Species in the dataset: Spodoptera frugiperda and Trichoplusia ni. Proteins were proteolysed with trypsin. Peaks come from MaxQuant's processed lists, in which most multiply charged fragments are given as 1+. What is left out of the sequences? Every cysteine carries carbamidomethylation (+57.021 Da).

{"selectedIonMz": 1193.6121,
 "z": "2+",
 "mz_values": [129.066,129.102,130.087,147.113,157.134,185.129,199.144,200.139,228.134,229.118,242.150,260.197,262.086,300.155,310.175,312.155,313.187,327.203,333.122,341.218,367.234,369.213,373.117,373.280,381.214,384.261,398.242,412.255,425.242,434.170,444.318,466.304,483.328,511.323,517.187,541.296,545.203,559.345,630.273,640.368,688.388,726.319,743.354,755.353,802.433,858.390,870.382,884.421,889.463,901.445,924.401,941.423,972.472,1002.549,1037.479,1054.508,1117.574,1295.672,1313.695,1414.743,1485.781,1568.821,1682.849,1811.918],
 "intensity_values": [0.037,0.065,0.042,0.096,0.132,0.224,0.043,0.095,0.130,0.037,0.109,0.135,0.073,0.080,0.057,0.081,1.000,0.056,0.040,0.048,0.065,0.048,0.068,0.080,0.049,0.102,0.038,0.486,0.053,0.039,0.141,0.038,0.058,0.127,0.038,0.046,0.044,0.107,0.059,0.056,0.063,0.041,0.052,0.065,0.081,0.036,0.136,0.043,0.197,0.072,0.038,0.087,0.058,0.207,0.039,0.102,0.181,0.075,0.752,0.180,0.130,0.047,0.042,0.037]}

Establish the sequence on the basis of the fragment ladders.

Precursor m/z = 1193.6121, charge = 2+, neutral mass = 2385.210 Da.

y ions: C-terminus first, starting mass water plus a proton (19.018):
y1 147.113: +128.095 = K
y2 260.197: +113.084 = L/I
y3 373.280: +113.083 = L/I
y4 444.318: +71.038 = A
y5 559.345: +115.027 = D
y6 688.388: +129.043 = E
y7 802.433: +114.045 = N
y8 889.463: +87.030 = S
y9 1002.549: +113.086 = L/I
y10 1117.574: +115.025 = D
y12 1313.695: +196.121 = a gap that may be P + V (this step gives no order)
y13 1414.743: +101.048 = T
y14 1485.781: +71.038 = A
Gap between the last y ion and the whole peptide (MH+): 900.44 = an open gap

The b-ion series, read from the N-terminus, with a start of 1.007 (one proton):
b2 185.129: +184.122 = a gap that may be A + L/I (this step gives no order)
b3 313.187: +128.058 = Q
b4 412.255: +99.068 = V
b5 511.323: +99.068 = V
b6 640.368: +129.045 = E
b8 901.445: +261.077 = a gap that may be C(+57.02) + T, or M(+15.99) + N (this step gives no order)

These singly charged ions give only part of the sequence: [gap 184.122]QVVE[gap 261.077]AT[gap 196.121]DLSNEDALLK. Any L could be I.

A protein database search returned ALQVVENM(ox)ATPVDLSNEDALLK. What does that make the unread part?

- AL: calculated 184.121, observed 184.122
- NM(ox): calculated 261.078, observed 261.077
- PV: calculated 196.121, observed 196.121
The whole peptide comes to 2385.210 Da, against 2385.210 measured.

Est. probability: 99%
Peak annotations:
| m/z | ion |
|---|---|
| 313.187 | b3+ |
| 1313.695 | y12+ |
| 412.255 | b4+ |
| 185.129 | b2+ |
| 1002.549 | y9+ |
| 889.463 | y8+ |
| 1117.574 | y10+ |
| 1414.743 | y13+ |
| 444.318 | y4+ |
| 260.197 | y2+ |
| 157.134 | a2+ |
| 1485.781 | y14+ |
| 228.134 | internal-QV |
| 511.323 | b5+ |
| 242.150 | internal-LQ |
| 559.345 | y5+ |
| 384.261 | a4+ |
| 147.113 | y1+ |
| 200.139 | internal-QV-CO |
| 802.433 | y7+ |
| 312.155 | internal-PVD |
| 300.155 | internal-DAL |
| 373.280 | y3+ |
| 262.086 | internal-NM(ox) |
| 901.445 | b8+ |
| 129.102 | y1-H2O+ |
| 688.388 | y6+ |
| 483.328 | a5+ |
| 327.203 | internal-QVV |
| 640.368 | b6+ |
| 425.242 | internal-PVDL |
| 369.213 | internal-ATPV |
| 341.218 | internal-LQV |
| 1568.821 | y15-CH4SO+ |
| 884.421 | b8-NH3+ |
| 199.144 | internal-VV |
| 130.087 | y1-NH3+ |
| 1682.849 | y16-CH4SO+ |
| 333.122 | internal-NM(ox)A |
| 434.170 | internal-NM(ox)AT |
| 229.118 | internal-VE |